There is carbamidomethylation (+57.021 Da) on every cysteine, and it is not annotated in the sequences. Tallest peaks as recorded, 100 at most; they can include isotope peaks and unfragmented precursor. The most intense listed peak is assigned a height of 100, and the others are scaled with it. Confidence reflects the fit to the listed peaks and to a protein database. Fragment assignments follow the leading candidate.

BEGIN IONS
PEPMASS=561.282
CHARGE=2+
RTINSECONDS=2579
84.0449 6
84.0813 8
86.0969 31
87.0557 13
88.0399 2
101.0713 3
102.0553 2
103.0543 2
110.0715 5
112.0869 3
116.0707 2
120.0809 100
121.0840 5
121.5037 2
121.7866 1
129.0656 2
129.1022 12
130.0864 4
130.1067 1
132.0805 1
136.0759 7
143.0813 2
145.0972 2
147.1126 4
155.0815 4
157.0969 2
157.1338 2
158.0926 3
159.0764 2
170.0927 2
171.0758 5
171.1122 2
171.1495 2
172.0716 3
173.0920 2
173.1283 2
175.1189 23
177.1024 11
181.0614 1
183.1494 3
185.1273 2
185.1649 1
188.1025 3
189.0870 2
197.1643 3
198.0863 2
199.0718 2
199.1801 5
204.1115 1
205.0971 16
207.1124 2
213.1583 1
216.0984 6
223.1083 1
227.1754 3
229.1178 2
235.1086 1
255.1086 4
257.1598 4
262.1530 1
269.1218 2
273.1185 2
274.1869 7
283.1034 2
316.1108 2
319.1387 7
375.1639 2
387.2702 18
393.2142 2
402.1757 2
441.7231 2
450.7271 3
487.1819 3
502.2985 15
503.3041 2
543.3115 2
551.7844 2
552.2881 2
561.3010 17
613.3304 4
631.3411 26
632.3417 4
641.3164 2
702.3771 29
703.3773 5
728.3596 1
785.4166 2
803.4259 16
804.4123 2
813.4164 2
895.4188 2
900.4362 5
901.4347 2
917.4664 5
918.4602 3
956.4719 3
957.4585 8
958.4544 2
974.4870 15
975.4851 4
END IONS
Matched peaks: 175.1189: y1+, 274.1869: y2+, 387.2702: y3+, 502.2985: y4+, 631.3411: y5+, 702.3771: y6+, 803.4259: y7+, 917.4664: y8+, 974.4870: y9+, 205.0971: b2+, 319.1387: b3+, 158.0926: y1-NH3+, 257.1598: y2-NH3+, 613.3304: y5-H2O+, 785.4166: y7-H2O+, 393.2142: y7-H2O++, 900.4362: y8-NH3+, 450.7271: y8-NH3++, 956.4719: y9-H2O+, 957.4585: y9-NH3+, 402.1757: b4-H2O+, 177.1024: a2+, 145.0972: int TA-CO, 155.0815: int TA-H2O, 172.0716: int GN, 173.0920: int TA, 185.1649: int LV-CO, 188.1025: int NT-CO, 198.0863: int NT-H2O, 213.1583: int LV, 216.0984: int NT, 229.1178: int DL, 255.1086: int GNT-H2O, 273.1185: int GNT, 316.1108: int AED, 84.0449: imm E-H2O, 86.0969: imm L/I, 87.0557: imm N, 88.0399: imm D, 102.0553: imm E, 112.0869: imm R-NH3, 120.0809: imm F, 121.0840: imm F isotope, 503.3041: y4+ isotope, 632.3417: y5+ isotope, 703.3773: y6+ isotope, 901.4347: y8-NH3+ isotope, 958.4544: y9-NH3+ isotope, 975.4851: y9+ isotope
Best match: FGNTAEDLVR (confidence 99%)
Mods: none
Chemical formula: C48H76N14O17
Calculated mass: 1120.5513 Da
Backbone bonds with an ion: 9 of 9
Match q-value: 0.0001
Order not fixed by the main ion series: none

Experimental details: enzyme=trypsin. Run on Q Exactive, fragmented with HCD.